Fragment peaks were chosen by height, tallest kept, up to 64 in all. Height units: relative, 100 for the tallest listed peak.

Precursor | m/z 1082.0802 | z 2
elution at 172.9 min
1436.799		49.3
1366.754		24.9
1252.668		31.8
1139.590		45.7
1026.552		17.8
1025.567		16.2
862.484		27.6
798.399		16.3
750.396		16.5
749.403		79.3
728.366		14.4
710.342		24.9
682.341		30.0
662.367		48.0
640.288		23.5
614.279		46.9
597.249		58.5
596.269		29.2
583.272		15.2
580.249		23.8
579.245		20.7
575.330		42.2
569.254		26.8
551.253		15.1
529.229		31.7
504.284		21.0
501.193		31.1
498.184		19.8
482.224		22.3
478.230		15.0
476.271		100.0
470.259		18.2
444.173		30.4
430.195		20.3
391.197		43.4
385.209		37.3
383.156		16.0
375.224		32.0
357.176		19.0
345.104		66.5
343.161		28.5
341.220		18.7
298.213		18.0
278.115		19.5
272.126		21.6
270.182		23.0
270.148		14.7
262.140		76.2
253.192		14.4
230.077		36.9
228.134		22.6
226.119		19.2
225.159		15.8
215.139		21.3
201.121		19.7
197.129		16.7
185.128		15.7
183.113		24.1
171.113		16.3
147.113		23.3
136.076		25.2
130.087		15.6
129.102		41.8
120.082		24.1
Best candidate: LGVDNDIALLNYLSSVTIDK
How sure: very strong
Other contenders: -
PTMs: none; Molecular formula: C96H159N23O33; Theoretical neutral mass: 2162.1471 Da; Explained intensity: 71%; Protein: Transcriptional regulatory protein RcsB (rcsB, B4EZ27); Taxon: Proteus mirabilis
Assignments: 129.102 y1-18; 130.087 y1-17; 136.076 Y immonium; 147.113 y1; 171.113 b2; 183.113 int LS-18; 185.128 int IA; 197.129 int TI-18; 201.121 int LS; 215.139 int TI; 228.134 int LN; 230.077 int DN; 262.140 y2; 270.182 b3; 272.126 int GVD; 278.115 int NY; 298.213 int IAL; 341.220 int LLN; 343.161 int NDI; 345.104 int DND; 375.224 y3; 385.209 b4; 391.197 int LNY; 444.173 int VDND; 476.271 y4; 478.230 int NYLS; 482.224 b5-17; 504.284 int LLNY; 596.269 b6-18; 597.249 b6-17; 614.279 b6; 662.367 y6; 710.342 b7-17; 749.403 y7; 798.399 b8; 862.484 y8; 1139.590 y10; 1252.668 y11; 1436.799 y13

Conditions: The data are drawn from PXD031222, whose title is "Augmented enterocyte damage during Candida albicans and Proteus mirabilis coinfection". The study's record names Candida albicans and Proteus mirabilis HI4320. The enzyme used for digestion was trypsin. These spectra were measured on Q Exactive HF.